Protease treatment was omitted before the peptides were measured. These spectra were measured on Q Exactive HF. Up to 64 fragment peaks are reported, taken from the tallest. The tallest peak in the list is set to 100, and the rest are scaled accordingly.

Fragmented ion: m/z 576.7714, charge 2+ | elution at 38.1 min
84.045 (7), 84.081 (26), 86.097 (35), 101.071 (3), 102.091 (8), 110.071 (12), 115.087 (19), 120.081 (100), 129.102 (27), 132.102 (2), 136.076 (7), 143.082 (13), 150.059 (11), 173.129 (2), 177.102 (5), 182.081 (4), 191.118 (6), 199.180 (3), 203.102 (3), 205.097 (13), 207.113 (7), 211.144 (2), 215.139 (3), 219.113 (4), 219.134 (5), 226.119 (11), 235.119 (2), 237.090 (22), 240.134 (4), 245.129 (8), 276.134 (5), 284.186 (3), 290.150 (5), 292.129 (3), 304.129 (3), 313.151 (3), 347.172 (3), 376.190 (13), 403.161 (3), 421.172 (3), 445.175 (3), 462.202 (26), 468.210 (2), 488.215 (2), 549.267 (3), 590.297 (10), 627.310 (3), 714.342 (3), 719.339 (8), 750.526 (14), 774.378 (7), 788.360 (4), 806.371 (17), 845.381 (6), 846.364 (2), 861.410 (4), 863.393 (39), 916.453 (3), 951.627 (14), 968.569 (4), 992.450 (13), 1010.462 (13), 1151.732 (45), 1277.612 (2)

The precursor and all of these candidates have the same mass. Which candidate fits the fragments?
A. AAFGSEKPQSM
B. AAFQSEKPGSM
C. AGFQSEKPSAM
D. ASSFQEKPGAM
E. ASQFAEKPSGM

A, namely AAFGSEKPQSM.

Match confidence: high, 99%
Explained peaks: 150.059 y1 +M | 237.090 y2 +S | 462.202 y4 +PQ | 590.297 y5 +K | 719.339 y6 +E | 806.371 y7 +S | 863.393 y8 +G | 1010.462 y9 +F | 143.082 b2 +AA | 290.150 b3 +F | 347.172 b4 +G | 916.453 b9 | 445.175 y4-17 | 788.360 y7-18 | 845.381 y8-18 | 846.364 y8-17 | 992.450 y9-18 | 115.087 a2 | 177.102 int FG-28 | 191.118 int AF-28 | 205.097 int FG | 219.113 int AF | 226.119 int PQ | 276.134 int AFG | 292.129 int FGS | 313.151 int PQS | 421.172 int FGSE | 84.045 immonium E-18 | 84.081 immonium K-17 | 101.071 immonium Q | 120.081 immonium F